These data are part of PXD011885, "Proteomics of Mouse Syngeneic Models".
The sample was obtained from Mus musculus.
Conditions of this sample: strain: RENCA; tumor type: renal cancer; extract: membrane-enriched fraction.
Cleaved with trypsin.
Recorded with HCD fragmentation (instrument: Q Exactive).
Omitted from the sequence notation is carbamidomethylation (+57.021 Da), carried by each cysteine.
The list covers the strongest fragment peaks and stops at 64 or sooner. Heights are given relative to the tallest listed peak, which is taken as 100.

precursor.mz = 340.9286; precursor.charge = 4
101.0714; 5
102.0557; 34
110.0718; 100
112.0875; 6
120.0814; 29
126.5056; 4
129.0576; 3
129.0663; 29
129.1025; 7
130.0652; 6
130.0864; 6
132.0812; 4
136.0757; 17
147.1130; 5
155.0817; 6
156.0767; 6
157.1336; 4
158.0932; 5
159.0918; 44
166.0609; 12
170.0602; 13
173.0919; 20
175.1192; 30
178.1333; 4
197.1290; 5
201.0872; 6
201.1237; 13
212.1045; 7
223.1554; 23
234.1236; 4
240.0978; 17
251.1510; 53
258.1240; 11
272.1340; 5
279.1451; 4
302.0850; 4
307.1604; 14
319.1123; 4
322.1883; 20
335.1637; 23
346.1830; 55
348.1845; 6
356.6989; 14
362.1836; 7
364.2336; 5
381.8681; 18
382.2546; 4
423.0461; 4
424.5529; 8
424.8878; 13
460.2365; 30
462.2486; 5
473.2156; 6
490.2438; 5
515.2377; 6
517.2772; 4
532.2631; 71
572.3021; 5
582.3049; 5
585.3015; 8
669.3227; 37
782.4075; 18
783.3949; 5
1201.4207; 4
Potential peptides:
1) AEQLHLHWGNR - 0.99
PTMs: none | Matched intensity: 63% | Observed mass: 1359.685 Da | Residues whose order the peaks leave open: A1-E2, Q3-L4, G9-N10
Labelled peaks:
| m/z | ion |
|---|---|
| 110.07 | imm(H) |
| 532.26 | y4 |
| 346.18 | y3 |
| 251.15 | int LH |
| 159.09 | imm(W) |
| 669.32 | y5 |
| 102.06 | imm(E) |
| 175.12 | y1 |
| 460.24 | y7^2 |
| 335.16 | y5^2 |
| 223.16 | int LH-CO |
| 173.09 | a2 |
| 782.41 | y6 |
| 307.16 | y7^3 |
| 258.12 | y4-NH3^2 |
| 112.09 | imm(R-NH3) |
| 201.09 | b2 |
| 515.24 | y4-NH3 |
| 158.09 | y1-NH3 |
| 272.13 | y2-NH3 |
| 101.07 | imm(Q) |
| 364.23 | int LHL |